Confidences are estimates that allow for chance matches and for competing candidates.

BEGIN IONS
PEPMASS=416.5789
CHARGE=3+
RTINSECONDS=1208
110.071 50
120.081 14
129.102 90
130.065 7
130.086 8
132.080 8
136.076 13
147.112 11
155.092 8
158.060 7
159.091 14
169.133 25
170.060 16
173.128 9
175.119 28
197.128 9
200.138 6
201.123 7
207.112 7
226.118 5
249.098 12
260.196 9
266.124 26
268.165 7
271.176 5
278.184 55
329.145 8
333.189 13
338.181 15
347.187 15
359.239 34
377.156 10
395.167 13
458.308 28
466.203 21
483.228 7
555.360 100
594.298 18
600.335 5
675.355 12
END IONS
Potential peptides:
  HQEAKVPVAIR, 99%
Mods: none
Calculated monoisotopic mass: 1246.7146 Da
Precursor mass error: +0.2 ppm
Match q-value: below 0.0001
From protein: Cadherin-11 (CDH11, P55287)
Position in protein: 467-477
Protein's organism: Homo sapiens
Precursor neutral mass: 1246.715 Da
Order not fixed by the main ion series: H1-Q2, A9-I10
Peak annotations:
175.119 y1
359.239 y3
458.308 y4
555.360 y5
278.184 y5++
266.124 b2
395.167 b3
466.203 b4
594.298 b5
347.187 b6++
271.176 y2-NH3
249.098 b2-NH3
377.156 b3-H2O
675.355 b6-H2O
338.181 b6-H2O++
169.133 internal VP-CO
197.128 internal VP
200.138 internal AK
268.165 internal PVA
329.145 internal QEA
110.071 immonium H

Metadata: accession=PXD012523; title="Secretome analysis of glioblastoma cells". Material from Homo sapiens was analysed. Sample conditions: strain: LN308 glioblastoma cell line; material: conditioned medium (secretome); medium: serum-free DMEM; extract: ethanol-precipitated proteins, tryptic digest. Protein digestion was performed with trypsin. Fragmentation was carried out by HCD, with Q Exactive as the instrument.